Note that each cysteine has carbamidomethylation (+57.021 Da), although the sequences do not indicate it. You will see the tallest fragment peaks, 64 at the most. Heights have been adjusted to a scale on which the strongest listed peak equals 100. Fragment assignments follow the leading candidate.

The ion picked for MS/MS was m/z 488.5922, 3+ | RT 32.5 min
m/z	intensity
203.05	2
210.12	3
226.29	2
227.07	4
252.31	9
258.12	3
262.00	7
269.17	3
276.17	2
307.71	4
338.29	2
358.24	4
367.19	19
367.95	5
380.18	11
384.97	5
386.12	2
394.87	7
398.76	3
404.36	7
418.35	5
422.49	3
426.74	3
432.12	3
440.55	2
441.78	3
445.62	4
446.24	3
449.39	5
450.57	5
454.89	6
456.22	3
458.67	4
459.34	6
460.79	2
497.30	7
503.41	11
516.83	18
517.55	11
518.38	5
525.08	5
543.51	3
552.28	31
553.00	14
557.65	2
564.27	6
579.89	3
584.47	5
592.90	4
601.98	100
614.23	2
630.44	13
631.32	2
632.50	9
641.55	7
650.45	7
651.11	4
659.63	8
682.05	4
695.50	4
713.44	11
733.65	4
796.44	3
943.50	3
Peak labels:
* 367.19 = y6^2
* 630.44 = y11-18^2
* 503.41 = y4
* 713.44 = b7-18
* 632.50 = y5
* 252.31 = y4^2
* 659.63 = b12^2
* 404.36 = y3
* 276.17 = y2
Candidate: EGTKVSETEVKEK
P(correct): 0.99
PTMs: none
Formula: C61H106N16O25
Organism: Bos taurus
Neutral mass: 1462.755 Da
Residues whose order the peaks leave open: E1-E7

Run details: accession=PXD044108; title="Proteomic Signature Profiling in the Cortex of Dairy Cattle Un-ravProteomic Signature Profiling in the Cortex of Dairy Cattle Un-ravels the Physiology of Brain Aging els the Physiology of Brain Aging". The sample analysed here came from Bos taurus. Conditions of this sample: material: brain cortex; health: healthy; treatment: adult (7-12 years). enzyme=trypsin. Peptides were fragmented with CID and the spectra were recorded on LTQ Orbitrap. Fragment masses are of low resolution, good to about 0.5 m/z.